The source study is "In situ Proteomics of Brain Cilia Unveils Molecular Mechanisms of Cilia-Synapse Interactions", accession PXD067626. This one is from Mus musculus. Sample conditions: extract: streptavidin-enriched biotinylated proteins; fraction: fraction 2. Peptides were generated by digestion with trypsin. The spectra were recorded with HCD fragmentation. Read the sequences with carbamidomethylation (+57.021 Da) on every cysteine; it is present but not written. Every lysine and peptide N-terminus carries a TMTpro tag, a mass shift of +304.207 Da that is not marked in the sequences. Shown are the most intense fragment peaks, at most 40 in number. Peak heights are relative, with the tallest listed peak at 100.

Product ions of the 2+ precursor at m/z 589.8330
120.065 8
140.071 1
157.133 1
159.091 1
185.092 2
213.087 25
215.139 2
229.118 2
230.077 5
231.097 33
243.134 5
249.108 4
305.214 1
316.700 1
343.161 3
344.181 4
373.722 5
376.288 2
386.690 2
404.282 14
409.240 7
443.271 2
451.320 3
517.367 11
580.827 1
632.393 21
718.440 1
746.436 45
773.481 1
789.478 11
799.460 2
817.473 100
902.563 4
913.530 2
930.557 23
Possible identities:
1) VLDNAIET, secure, 99%
Mods: only the fixed ones; Calculated monoisotopic mass: 1177.6515 Da; Precursor mass error: -0.1 ppm; Bonds covered: 7 of 7; Species: Mus musculus; Observed mass: 1177.651 Da; Order not shown by the fragments: none
Annotated peaks:
120.065  y_1
215.139  internal IE-CO
229.118  internal LD
230.077  internal DN
231.097  y_2-H2O
243.134  internal IE
249.108  y_2
305.214  whole tag
343.161  internal LDN
344.181  y_3-H2O
376.288  a_1
404.282  b_1
517.367  b_2
580.827  precursor-H2O++
632.393  b_3
718.440  a_4
746.436  b_4
789.478  a_5
799.460  b_5-H2O
817.473  b_5
902.563  a_6
913.530  b_6-NH3
930.557  b_6